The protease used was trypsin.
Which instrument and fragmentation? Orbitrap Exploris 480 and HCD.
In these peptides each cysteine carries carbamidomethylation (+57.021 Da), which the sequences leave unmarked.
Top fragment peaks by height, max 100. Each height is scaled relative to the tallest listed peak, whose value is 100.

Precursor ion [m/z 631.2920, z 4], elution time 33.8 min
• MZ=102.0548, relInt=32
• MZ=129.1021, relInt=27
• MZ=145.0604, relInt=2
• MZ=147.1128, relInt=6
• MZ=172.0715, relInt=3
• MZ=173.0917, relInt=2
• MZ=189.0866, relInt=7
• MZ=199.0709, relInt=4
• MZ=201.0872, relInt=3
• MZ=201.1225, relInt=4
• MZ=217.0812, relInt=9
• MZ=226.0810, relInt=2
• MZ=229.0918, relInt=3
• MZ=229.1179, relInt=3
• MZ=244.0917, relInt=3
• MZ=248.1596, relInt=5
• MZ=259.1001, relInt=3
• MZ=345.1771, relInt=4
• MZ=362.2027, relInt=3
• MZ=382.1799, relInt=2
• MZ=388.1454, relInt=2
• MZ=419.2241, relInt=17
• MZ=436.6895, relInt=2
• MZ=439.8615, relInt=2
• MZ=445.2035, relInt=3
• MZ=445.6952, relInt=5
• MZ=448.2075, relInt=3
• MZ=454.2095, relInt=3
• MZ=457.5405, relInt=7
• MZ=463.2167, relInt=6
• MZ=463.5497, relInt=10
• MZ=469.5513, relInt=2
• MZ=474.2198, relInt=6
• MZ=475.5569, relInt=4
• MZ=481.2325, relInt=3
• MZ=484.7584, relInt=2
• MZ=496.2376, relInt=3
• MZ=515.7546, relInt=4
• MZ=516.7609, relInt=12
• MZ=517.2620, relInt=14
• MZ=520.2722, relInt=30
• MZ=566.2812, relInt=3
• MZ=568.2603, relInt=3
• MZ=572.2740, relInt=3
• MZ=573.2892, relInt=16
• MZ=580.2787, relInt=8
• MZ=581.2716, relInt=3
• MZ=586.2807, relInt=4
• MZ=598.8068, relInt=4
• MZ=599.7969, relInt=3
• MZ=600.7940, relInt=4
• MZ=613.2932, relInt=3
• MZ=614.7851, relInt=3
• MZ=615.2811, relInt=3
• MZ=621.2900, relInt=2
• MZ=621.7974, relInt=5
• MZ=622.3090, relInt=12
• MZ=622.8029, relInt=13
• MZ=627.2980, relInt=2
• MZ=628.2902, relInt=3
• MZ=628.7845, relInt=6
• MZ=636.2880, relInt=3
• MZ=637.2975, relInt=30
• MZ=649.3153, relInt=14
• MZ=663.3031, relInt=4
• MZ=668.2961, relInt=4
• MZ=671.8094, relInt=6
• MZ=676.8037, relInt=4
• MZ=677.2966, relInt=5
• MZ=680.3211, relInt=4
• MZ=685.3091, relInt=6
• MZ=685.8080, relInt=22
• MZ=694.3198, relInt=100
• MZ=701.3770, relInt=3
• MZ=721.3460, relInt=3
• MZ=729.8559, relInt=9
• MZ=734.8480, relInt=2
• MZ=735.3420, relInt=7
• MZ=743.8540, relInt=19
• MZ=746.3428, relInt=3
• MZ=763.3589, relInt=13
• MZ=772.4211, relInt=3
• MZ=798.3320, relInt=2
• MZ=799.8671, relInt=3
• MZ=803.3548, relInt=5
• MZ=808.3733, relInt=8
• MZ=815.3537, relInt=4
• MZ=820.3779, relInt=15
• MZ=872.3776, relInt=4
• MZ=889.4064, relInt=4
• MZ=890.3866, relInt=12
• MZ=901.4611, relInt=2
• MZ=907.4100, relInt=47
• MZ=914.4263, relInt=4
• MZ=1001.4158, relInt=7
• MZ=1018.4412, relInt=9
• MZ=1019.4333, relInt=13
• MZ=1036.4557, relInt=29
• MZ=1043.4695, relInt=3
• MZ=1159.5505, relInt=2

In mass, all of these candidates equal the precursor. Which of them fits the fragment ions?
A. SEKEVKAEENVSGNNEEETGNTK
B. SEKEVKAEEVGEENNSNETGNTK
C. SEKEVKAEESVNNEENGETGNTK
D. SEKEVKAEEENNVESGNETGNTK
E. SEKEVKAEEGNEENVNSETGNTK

Best fit: D
Number of matched b and y ions: 21 for A, 18 for B, 18 for C, 31 for D and 16 for E.

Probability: 99%
Peak labels:
102.05: Imm-E
129.10: y1-H2O
145.06: SG internal
147.11: y1
172.07: GN internal
173.09: b3++
189.09: a2
199.07: b2-H2O
201.09: AE internal
201.12: EV-CO internal
217.08: b2
226.08: EN-H2O internal
229.09: NN internal
229.12: EV internal
244.09: EN internal
248.16: y2
345.18: b3
362.20: y3
382.18: y7++
388.15: ESGN internal
419.22: y4
445.20: y9-H2O++
445.70: y9-NH3++
454.21: y9++
463.22: b12+++
474.22: b4
496.24: b13+++
515.75: b9++
520.27: y5
568.26: y11++
573.29: b5
580.28: b10++
628.29: b11-H2O++
628.78: b11-NH3++
637.30: b11++
649.32: y6
668.30: b18+++
685.31: b12-H2O++
685.81: b12-NH3++
694.32: b12++
701.38: b6
734.85: b13-H2O++
735.34: b13-NH3++
743.85: b13++
763.36: y7
772.42: b7
799.87: b14-NH3++
803.35: y8-NH3
808.37: b14++
820.38: y8
889.41: y9-H2O
890.39: y9-NH3
901.46: b8
907.41: y9
1018.44: y10-H2O
1019.43: y10-NH3
1036.46: y10
1043.47: b19-H2O++
1159.55: b10